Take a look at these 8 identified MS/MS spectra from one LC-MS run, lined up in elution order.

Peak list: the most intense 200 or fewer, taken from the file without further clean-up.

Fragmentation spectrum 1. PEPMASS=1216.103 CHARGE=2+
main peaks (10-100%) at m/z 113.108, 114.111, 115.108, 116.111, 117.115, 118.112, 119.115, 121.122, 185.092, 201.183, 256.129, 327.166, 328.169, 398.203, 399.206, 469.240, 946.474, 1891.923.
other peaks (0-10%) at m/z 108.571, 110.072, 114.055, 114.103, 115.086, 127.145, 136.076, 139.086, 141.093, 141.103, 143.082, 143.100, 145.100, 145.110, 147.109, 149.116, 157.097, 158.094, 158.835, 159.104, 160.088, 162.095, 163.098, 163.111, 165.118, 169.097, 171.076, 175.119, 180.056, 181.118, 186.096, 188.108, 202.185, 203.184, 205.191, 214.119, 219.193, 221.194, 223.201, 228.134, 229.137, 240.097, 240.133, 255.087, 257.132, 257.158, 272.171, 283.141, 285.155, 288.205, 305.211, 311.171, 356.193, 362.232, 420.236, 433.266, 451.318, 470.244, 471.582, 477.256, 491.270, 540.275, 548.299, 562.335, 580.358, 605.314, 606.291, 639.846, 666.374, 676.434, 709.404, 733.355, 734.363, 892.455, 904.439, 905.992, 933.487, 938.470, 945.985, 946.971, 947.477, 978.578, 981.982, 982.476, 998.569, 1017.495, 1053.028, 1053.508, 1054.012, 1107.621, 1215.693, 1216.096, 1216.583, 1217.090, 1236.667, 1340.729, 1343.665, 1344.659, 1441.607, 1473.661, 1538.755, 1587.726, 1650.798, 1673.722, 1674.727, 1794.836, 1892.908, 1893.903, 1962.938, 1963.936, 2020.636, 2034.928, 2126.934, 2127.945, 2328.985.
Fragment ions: 113.108 = reporter, 114.103 = reporter, 114.111 = reporter, 115.086 = internal AA-CO, 115.108 = reporter, 116.111 = reporter, 117.115 = reporter, 118.112 = reporter, 119.115 = reporter, 121.122 = reporter, 141.103 = internal AP-CO, 143.082 = internal AA, 157.097 = a2, 169.097 = internal AP, 185.092 = b2, 186.096 = b2 isotope, 214.119 = internal AAA, 228.134 = a3, 229.137 = a3 isotope, 240.133 = internal AAP, 256.129 = b3, 257.132 = b3 isotope, 285.155 = internal AAAA, 305.211 = whole tag, 311.171 = internal AAAP, 327.166 = b4, 328.169 = b4 isotope, 398.203 = b5, 399.206 = b5 isotope, 451.318 = y1, 469.240 = b6, 470.244 = b6 isotope, 540.275 = b7, 580.358 = y2, 709.404 = y3, 946.474 = y16++, 946.971 = y16++ isotope, 947.477 = y16++ 2nd isotope, 978.578 = y5, 981.982 = y17++, 982.476 = y17++ isotope, 1017.495 = y18++, 1053.028 = y19++, 1107.621 = y6, 1216.096 = prec++, 1236.667 = y7, 1650.798 = y13, 1794.836 = y15, 1891.923 = y16, 1962.938 = y17, 1963.936 = y17 isotope
Candidate: (ac)-AAAAAAAPSGGGGGGEEERLEEK(itraq8) [almost certain]
Modifications: acetylation on the N-terminus and an iTRAQ 8-plex tag on K23
Organism: Homo sapiens
Observed mass: 2430.191 Da
Order taken from the database: A1-A2, S9-G10, G11-E16, R19-L20

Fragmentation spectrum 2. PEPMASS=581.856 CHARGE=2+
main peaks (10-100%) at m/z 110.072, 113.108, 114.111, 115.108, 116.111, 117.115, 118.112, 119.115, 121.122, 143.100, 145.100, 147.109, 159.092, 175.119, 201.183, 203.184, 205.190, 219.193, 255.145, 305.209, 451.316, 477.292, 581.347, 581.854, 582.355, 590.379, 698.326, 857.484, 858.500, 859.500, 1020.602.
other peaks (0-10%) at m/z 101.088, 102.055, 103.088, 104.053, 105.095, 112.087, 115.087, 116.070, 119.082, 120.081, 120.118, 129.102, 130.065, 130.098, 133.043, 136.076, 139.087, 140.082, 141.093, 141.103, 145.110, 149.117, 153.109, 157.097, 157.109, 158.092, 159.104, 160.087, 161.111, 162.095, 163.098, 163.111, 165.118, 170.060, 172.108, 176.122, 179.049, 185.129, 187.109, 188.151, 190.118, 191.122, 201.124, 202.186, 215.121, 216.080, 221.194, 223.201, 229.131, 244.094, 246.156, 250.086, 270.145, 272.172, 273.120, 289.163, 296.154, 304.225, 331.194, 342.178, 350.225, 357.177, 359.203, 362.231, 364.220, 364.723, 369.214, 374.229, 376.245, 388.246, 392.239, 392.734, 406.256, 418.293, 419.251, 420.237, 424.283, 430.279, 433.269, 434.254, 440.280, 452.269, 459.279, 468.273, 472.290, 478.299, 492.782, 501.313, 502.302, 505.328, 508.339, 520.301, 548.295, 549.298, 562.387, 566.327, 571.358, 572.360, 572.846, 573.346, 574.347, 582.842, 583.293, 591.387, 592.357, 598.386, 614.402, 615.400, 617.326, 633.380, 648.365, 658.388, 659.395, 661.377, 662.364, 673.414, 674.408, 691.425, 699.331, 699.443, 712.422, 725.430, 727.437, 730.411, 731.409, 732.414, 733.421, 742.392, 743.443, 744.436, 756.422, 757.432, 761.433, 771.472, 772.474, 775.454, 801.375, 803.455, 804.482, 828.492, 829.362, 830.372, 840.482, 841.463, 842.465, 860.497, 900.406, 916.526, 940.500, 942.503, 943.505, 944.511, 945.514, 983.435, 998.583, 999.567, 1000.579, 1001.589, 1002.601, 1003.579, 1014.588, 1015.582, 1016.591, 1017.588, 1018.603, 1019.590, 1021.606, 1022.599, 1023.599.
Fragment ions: 112.087 = Imm-R-NH3, 113.108 = reporter, 114.111 = reporter, 115.108 = reporter, 116.111 = reporter, 117.115 = reporter, 118.112 = reporter, 119.115 = reporter, 120.118 = reporter, 121.122 = reporter, 157.109 = y1-H2O, 158.092 = y1-NH3, 175.119 = y1, 176.122 = y1 isotope, 255.145 = y2-NH3, 272.172 = y2, 342.178 = y3-NH3, 359.203 = y3, 392.239 = b1, 472.290 = y4, 505.328 = b2, 571.358 = y5, 574.347 = b3-H2O, 581.854 = prec++, 582.355 = prec++ isotope, 592.357 = b3, 658.388 = y6, 659.395 = y6 isotope, 673.414 = b4-H2O, 691.425 = b4, 771.472 = y7, 772.474 = y7 isotope
Candidate: (itraq8)-SLSVLSPR [almost certain]
Modifications: an iTRAQ 8-plex tag on the N-terminus
Organism: Homo sapiens
Observed mass: 1161.697 Da
Order taken from the database: none

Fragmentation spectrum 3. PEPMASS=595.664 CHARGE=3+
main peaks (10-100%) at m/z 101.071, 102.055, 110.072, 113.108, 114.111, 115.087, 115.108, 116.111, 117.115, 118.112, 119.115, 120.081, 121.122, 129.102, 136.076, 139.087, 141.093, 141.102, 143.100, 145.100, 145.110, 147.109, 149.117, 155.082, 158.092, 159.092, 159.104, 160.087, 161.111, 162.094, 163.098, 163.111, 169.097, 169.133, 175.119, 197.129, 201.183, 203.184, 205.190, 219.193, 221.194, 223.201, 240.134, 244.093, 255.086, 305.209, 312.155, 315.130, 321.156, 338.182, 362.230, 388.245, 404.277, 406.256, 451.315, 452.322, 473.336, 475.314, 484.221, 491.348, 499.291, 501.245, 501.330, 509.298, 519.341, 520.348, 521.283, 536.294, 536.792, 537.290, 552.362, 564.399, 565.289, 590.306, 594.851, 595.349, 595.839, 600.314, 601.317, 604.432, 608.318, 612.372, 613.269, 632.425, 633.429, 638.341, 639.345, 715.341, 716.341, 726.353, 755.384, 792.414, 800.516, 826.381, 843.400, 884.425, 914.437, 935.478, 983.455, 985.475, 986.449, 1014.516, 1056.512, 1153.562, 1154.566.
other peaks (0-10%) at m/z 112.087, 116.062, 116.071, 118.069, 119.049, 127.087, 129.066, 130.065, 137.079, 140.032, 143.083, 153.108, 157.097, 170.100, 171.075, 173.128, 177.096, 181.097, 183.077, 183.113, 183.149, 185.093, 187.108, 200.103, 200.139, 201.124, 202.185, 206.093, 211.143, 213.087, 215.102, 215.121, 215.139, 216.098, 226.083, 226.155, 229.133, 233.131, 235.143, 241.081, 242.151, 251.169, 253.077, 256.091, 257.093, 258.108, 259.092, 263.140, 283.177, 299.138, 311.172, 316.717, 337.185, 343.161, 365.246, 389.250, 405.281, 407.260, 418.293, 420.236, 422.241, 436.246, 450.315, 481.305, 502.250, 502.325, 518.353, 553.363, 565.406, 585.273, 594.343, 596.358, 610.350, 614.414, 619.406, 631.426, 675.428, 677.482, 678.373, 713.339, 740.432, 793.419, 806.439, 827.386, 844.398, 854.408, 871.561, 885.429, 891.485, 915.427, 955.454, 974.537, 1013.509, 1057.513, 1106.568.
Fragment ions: 101.071 = Imm-Q, 112.087 = Imm-R-NH3, 113.108 = reporter, 114.111 = reporter, 115.108 = reporter, 116.111 = reporter, 117.115 = reporter, 118.112 = reporter, 119.115 = reporter, 121.122 = reporter, 136.076 = Imm-Y, 137.079 = Imm-Y isotope, 158.092 = y1-NH3, 175.119 = y1, 240.134 = internal PAA, 311.172 = internal PAAA, 315.130 = internal AQD, 321.156 = y2-NH3, 338.182 = y2, 343.161 = internal QDV, 406.256 = b1, 407.260 = b1 isotope, 484.221 = y3-NH3, 491.348 = a2, 501.245 = y3, 501.330 = b2-H2O, 502.250 = y3 isotope, 519.341 = b2, 520.348 = b2 isotope, 600.314 = y4, 601.317 = y4 isotope, 604.432 = a3, 614.414 = b3-H2O, 632.425 = b3, 633.429 = b3 isotope, 715.341 = y5, 716.341 = y5 isotope, 800.516 = b5, 843.400 = y6, 844.398 = y6 isotope, 871.561 = b6, 914.437 = y7, 985.475 = y8, 1056.512 = y9, 1057.513 = y9 isotope, 1153.562 = y10, 1154.566 = y10 isotope
Candidate: (itraq8)-TILPAAAQDVYYR [almost certain]
Modifications: an iTRAQ 8-plex tag on the N-terminus
Organism: Homo sapiens
Observed mass: 1783.970 Da
Order taken from the database: none

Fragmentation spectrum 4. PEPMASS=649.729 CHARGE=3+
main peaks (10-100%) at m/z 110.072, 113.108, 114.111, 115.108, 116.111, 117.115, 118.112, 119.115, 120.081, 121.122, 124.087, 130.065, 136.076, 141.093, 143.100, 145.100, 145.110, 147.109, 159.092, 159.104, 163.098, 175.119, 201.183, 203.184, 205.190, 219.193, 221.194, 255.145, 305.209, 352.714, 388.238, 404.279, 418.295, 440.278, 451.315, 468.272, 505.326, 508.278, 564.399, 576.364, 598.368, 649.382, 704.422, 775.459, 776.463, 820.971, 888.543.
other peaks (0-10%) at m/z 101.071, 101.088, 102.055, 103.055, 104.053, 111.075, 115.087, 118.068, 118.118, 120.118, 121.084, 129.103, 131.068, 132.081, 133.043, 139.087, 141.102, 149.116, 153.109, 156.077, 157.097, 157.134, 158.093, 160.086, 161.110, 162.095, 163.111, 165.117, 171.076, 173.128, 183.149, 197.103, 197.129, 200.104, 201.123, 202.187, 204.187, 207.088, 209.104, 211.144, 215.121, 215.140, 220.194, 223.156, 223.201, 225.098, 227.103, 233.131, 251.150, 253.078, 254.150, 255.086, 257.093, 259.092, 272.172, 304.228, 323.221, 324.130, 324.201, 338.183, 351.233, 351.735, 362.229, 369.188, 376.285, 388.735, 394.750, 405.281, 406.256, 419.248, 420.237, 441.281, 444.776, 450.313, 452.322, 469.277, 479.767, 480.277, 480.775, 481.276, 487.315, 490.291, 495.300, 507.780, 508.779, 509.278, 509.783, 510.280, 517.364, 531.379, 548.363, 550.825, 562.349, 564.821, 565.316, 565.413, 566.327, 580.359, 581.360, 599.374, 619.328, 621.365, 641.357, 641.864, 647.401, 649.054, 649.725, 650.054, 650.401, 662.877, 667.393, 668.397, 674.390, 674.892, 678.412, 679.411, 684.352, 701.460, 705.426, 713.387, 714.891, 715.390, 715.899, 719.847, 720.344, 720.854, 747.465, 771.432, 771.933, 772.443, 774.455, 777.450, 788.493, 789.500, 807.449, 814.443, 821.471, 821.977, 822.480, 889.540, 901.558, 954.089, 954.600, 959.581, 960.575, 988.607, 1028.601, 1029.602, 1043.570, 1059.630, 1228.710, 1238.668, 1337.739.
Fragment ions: 110.072 = Imm-H, 111.075 = Imm-H isotope, 113.108 = reporter, 114.111 = reporter, 115.108 = reporter, 116.111 = reporter, 117.115 = reporter, 118.112 = reporter, 118.118 = reporter, 119.115 = reporter, 120.118 = reporter, 121.122 = reporter, 200.104 = internal AAG, 338.183 = internal LSH, 351.233 = y3++, 351.735 = y3++ isotope, 394.750 = y4++, 406.256 = b1, 451.315 = y1, 452.322 = y1 isotope, 487.315 = b2-H2O, 505.326 = b2, 548.363 = a3, 564.399 = y2, 576.364 = b3, 647.401 = b4, 701.460 = y3, 704.422 = b5, 705.426 = b5 isotope, 747.465 = a6, 775.459 = b6, 776.463 = b6 isotope, 788.493 = y4, 789.500 = y4 isotope, 888.543 = b7, 889.540 = b7 isotope, 959.581 = b8, 988.607 = y6, 1028.601 = b9-H2O, 1029.602 = b9-H2O isotope, 1228.710 = b11-H2O
Candidate: (itraq8)-TVAAGALASLSHLK(itraq8) [almost certain]
Modifications: an iTRAQ 8-plex tag on the N-terminus and an iTRAQ 8-plex tag on K14
Organism: Homo sapiens
Observed mass: 1946.165 Da
Order taken from the database: S9-L10

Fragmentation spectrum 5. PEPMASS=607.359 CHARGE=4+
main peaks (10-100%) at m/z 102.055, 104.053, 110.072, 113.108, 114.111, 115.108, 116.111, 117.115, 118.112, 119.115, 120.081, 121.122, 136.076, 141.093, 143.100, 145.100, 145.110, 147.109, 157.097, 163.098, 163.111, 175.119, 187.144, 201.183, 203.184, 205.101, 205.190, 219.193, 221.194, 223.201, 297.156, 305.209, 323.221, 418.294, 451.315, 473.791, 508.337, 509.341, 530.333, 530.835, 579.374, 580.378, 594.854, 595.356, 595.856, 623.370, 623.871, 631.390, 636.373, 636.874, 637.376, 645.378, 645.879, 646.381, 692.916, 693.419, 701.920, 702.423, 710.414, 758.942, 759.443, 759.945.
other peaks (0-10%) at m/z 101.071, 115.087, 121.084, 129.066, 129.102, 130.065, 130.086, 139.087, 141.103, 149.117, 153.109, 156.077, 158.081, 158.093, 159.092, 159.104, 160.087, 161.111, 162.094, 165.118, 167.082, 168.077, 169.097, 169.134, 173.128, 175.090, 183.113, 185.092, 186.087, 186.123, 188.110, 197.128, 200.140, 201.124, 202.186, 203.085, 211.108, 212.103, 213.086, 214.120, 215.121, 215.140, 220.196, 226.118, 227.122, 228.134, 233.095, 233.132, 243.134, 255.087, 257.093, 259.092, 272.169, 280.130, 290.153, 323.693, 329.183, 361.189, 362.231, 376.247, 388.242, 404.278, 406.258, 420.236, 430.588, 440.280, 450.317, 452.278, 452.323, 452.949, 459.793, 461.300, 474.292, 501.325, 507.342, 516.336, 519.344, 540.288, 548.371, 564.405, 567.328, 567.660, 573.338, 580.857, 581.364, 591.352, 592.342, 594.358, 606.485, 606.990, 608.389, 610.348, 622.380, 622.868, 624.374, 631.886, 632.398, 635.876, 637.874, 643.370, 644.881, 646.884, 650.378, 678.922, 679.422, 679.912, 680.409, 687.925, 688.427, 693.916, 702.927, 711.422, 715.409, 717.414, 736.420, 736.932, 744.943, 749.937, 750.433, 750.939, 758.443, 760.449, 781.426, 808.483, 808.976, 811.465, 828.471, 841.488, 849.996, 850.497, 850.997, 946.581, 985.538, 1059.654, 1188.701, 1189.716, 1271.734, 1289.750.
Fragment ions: 101.071 = Imm-Q, 102.055 = Imm-E, 104.053 = Imm-M, 113.108 = reporter, 114.111 = reporter, 115.108 = reporter, 116.111 = reporter, 117.115 = reporter, 118.112 = reporter, 119.115 = reporter, 121.122 = reporter, 129.066 = internal AG, 173.128 = internal VT-CO, 175.090 = internal MA-CO, 183.113 = internal VT-H2O, 186.123 = internal NV-CO, 187.144 = internal TI-CO, 197.128 = internal TI-H2O, 200.140 = internal IN-CO, 201.124 = internal VT, 203.085 = internal MA, 205.101 = internal TM-CO, 214.120 = internal NV, 215.140 = internal TI, 228.134 = internal IN, 233.095 = internal TM, 243.134 = internal LE, 329.183 = internal TIN, 451.315 = y1, 452.278 = b1, 473.791 = b5++, 474.292 = b5++ isotope, 508.337 = y2, 509.341 = y2 isotope, 530.333 = b6++, 530.835 = b6++ isotope, 579.374 = y3, 580.378 = y3 isotope, 591.352 = b2-NH3, 594.854 = b7++, 595.356 = b7++ isotope, 595.856 = b7++ 2nd isotope, 636.373 = b8-H2O++, 636.874 = b8-H2O++ isotope, 637.376 = b8-H2O++ 2nd isotope, 637.874 = b8-H2O++ 3rd isotope, 645.378 = b8++, 645.879 = b8++ isotope, 646.381 = b8++ 2nd isotope, 646.884 = b8++ 3rd isotope, 692.916 = b9-H2O++, 693.419 = b9-H2O++ isotope, 693.916 = b9-H2O++ 2nd isotope, 701.920 = b9++, 702.423 = b9++ isotope, 702.927 = b9++ 2nd isotope, 710.414 = y4, 711.422 = y4 isotope, 749.937 = b10-H2O++, 750.433 = b10-NH3++, 750.939 = b10-NH3++ isotope, 758.942 = b10++, 759.443 = b10++ isotope, 759.945 = b10++ 2nd isotope, 760.449 = b10++ 3rd isotope, 808.483 = b11++, 811.465 = y5, 849.996 = b12-H2O++, 850.497 = b12-H2O++ isotope, 850.997 = b12-H2O++ 2nd isotope, 946.581 = b5, 1059.654 = b6, 1188.701 = b7, 1271.734 = b8-H2O, 1289.750 = b8
Candidate: (itraq8)-FRPLQLETINVTMAGK(itraq8) [almost certain]
Modifications: an iTRAQ 8-plex tag on the N-terminus and an iTRAQ 8-plex tag on K16
Organism: Homo sapiens
Observed mass: 2425.407 Da
Order taken from the database: R2-Q5

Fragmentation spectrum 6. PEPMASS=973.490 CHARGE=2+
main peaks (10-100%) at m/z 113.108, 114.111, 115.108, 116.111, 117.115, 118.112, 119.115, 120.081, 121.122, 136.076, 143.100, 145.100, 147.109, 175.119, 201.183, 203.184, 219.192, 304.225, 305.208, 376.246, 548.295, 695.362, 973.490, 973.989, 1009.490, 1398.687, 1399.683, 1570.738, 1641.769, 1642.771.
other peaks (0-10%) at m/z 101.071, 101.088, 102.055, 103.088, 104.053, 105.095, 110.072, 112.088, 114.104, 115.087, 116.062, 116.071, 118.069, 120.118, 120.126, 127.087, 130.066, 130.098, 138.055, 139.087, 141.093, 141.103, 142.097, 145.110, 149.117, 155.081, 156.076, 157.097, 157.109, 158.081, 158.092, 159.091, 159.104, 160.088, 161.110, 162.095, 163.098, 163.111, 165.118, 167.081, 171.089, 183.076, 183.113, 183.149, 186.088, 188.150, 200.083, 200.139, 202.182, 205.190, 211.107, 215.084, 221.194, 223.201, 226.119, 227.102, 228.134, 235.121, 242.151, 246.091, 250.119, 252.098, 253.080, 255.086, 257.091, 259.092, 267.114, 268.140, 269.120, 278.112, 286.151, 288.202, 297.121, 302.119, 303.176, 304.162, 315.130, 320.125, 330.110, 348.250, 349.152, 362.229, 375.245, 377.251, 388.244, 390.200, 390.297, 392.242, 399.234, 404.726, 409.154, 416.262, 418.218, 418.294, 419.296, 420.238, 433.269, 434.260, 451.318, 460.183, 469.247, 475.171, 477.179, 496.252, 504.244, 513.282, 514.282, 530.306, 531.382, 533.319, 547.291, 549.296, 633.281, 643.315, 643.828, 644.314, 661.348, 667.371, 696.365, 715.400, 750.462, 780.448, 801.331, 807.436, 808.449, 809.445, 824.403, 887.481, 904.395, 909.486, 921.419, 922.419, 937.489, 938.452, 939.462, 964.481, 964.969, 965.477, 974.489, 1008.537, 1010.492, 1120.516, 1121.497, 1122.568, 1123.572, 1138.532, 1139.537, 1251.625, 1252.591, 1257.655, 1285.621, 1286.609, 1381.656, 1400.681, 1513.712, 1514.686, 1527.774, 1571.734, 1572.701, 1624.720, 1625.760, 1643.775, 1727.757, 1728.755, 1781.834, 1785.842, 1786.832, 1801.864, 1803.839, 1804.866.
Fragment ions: 101.071 = Imm-Q, 102.055 = Imm-E, 104.053 = Imm-M, 112.088 = Imm-R-NH3, 113.108 = reporter, 114.104 = reporter, 114.111 = reporter, 115.108 = reporter, 116.111 = reporter, 117.115 = reporter, 118.112 = reporter, 119.115 = reporter, 120.118 = reporter, 121.122 = reporter, 136.076 = Imm-Y, 157.109 = y1-H2O, 158.092 = y1-NH3, 175.119 = y1, 186.088 = internal AN, 200.139 = internal NL-CO, 228.134 = internal NL, 242.151 = internal LQ, 246.091 = internal MN, 250.119 = internal NY-CO, 278.112 = internal NY, 286.151 = y2-NH3, 297.121 = internal EAN-H2O, 303.176 = y2, 315.130 = internal EAN, 320.125 = internal GDF, 348.250 = a1, 349.152 = internal ANY, 376.246 = b1, 377.251 = b1 isotope, 390.200 = internal FLE, 399.234 = y3-NH3, 409.154 = internal NYM, 416.262 = y3, 433.269 = b2, 513.282 = y4-NH3, 514.282 = y4-NH3 isotope, 530.306 = y4, 548.295 = b3, 549.296 = b3 isotope, 661.348 = y5, 667.371 = a4, 695.362 = b4, 696.365 = b4 isotope, 808.449 = b5, 824.403 = y6, 921.419 = y7-NH3, 922.419 = y7-NH3 isotope, 937.489 = b6, 938.452 = y7, 939.462 = y7 isotope, 964.481 = prec-H2O++, 964.969 = prec-NH3++, 965.477 = prec-NH3++ isotope, 973.490 = prec++, 973.989 = prec++ isotope, 974.489 = prec++ 2nd isotope, 1008.537 = b7, 1009.490 = y8, 1010.492 = y8 isotope, 1120.516 = y9-H2O, 1121.497 = y9-NH3, 1122.568 = b8, 1123.572 = b8 isotope, 1138.532 = y9, 1139.537 = y9 isotope, 1251.625 = y10, 1285.621 = b9, 1381.656 = y11-NH3, 1398.687 = y11, 1399.683 = y11 isotope, 1400.681 = y11 2nd isotope, 1513.712 = y12, 1570.738 = y13, 1571.734 = y13 isotope
Candidate: (itraq8)-AGDFLEANYMNLQR [almost certain]
Modifications: an iTRAQ 8-plex tag on the N-terminus
Organism: Homo sapiens
Observed mass: 1944.965 Da
Order taken from the database: none

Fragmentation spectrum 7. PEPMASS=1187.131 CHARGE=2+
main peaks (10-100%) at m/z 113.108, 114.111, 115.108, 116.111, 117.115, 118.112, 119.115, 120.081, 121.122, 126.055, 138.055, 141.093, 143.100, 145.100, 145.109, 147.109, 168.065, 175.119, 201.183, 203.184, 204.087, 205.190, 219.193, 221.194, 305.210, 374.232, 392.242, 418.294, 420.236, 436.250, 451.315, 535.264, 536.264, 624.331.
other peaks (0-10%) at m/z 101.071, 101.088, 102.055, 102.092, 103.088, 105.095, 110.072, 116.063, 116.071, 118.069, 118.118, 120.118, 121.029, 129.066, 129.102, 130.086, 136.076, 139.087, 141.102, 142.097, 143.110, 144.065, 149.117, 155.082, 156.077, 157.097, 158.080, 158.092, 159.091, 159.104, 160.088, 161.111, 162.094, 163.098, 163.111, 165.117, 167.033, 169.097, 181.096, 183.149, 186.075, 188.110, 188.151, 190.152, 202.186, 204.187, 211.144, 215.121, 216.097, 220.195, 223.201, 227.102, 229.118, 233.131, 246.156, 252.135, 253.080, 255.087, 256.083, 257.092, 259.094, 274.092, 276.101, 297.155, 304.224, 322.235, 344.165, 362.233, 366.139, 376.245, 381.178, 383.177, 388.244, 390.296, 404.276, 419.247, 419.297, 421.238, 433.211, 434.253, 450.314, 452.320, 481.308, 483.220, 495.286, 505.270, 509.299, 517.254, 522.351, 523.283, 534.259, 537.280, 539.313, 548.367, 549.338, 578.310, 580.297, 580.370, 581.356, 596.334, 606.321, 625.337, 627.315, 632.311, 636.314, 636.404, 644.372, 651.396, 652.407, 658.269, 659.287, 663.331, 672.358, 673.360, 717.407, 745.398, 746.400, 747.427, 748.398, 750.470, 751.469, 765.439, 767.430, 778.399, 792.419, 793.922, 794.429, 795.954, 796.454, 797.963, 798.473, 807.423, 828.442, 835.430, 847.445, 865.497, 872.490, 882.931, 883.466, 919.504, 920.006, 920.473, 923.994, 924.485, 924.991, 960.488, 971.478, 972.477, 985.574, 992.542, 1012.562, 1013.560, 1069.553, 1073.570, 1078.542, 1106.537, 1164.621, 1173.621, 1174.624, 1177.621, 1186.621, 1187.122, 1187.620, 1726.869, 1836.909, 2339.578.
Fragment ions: 101.071 = Imm-Q, 102.055 = Imm-E, 113.108 = reporter, 114.111 = reporter, 115.108 = reporter, 116.111 = reporter, 117.115 = reporter, 118.112 = reporter, 118.118 = reporter, 119.115 = reporter, 120.118 = reporter, 121.122 = reporter, 305.210 = whole tag, 392.242 = b1, 451.315 = y1, 452.320 = y1 isotope, 495.286 = a2, 505.270 = b2-H2O, 522.351 = y2, 523.283 = b2, 596.334 = a3, 606.321 = b3-H2O, 624.331 = b3, 625.337 = b3 isotope, 747.427 = y4-H2O, 748.398 = y4-NH3, 765.439 = y4, 792.419 = b5, 920.473 = b6, 1078.542 = a8, 1106.537 = b8, 1187.122 = prec++
Candidate: (itraq8)-SMTPAQADLEFLENAK(itraq8) [highly likely]
Modifications: an iTRAQ 8-plex tag on the N-terminus and an iTRAQ 8-plex tag on K16
Organism: Homo sapiens
Observed mass: 2372.247 Da
Order taken from the database: P4-A5, A7-D8, L9-L12, E13-N14
Apparently also in the isolation window: (itraq8)-DDPLTNLNTAFDVAEK(itraq8), charge 2, m/z 1186.13; its peaks: 535.264 = b2, 632.311 = b3, 651.396 = y3, 745.398 = b4, 960.488 = b6, 1073.570 = b7, 1187.620 = b8

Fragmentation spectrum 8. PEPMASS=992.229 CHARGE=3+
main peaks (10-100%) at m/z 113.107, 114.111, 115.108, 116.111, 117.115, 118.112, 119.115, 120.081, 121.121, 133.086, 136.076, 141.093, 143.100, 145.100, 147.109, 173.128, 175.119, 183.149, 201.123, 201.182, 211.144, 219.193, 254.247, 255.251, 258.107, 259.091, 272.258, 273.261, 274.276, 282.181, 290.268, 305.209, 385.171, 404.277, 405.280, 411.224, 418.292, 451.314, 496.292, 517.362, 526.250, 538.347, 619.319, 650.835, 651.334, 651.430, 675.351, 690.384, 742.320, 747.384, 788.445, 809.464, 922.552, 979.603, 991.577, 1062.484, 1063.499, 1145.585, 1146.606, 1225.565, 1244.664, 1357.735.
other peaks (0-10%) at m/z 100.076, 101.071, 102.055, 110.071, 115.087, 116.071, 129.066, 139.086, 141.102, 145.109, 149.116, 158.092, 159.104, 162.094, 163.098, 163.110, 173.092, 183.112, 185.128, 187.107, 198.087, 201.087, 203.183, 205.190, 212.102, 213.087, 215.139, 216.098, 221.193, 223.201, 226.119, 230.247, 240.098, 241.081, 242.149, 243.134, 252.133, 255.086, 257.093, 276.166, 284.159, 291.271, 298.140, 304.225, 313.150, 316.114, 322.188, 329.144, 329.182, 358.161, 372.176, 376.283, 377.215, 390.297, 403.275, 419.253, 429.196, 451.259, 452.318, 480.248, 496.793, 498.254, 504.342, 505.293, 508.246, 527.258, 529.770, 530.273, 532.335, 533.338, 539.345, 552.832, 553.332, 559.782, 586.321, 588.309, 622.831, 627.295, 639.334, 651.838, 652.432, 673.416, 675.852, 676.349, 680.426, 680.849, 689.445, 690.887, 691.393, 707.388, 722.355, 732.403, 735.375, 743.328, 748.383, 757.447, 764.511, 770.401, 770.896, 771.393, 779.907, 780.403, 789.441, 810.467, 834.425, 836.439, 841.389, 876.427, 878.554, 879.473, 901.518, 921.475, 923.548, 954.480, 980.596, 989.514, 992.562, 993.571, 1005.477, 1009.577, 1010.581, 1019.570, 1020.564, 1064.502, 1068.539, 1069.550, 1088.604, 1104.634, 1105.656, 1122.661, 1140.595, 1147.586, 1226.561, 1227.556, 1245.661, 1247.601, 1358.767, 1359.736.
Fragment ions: 102.055 = Imm-E, 113.107 = reporter, 114.111 = reporter, 115.108 = reporter, 116.111 = reporter, 117.115 = reporter, 118.112 = reporter, 119.115 = reporter, 121.121 = reporter, 282.181 = internal PLA, 305.209 = whole tag, 329.182 = internal ITN, 376.283 = a1, 385.171 = internal PTAD, 404.277 = b1, 405.280 = b1 isotope, 429.196 = internal ADLE, 451.314 = y1, 452.318 = y1 isotope, 498.254 = internal PTADL, 526.250 = internal PLAED, 527.258 = internal PLAED isotope, 538.347 = y2, 539.345 = y2 isotope, 627.295 = internal PTADLE, 651.430 = y3, 652.432 = y3 isotope, 673.416 = b4, 764.511 = y4, 788.445 = b5, 809.464 = y12++, 878.554 = y5, 901.518 = b6, 979.603 = y6, 1145.585 = b8, 1244.664 = b9, 1245.661 = b9 isotope, 1357.735 = b10
Candidate: (itraq8)-VPTADLEDVLPLAEDITNILSK(itraq8) [almost certain]
Modifications: an iTRAQ 8-plex tag on the N-terminus and an iTRAQ 8-plex tag on K22
Organism: Homo sapiens
Observed mass: 2973.665 Da
Order taken from the database: P2-A4, E7-D8, P11-I16

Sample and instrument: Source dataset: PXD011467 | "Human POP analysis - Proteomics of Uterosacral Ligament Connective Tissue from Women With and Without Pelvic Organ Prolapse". Taxon: Homo sapiens. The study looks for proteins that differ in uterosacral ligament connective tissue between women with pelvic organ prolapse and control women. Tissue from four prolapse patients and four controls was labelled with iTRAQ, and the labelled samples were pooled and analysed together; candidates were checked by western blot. Sample details: material: uterosacral ligament connective tissue. The proteins had been digested by trypsin. These spectra were measured on Q Exactive.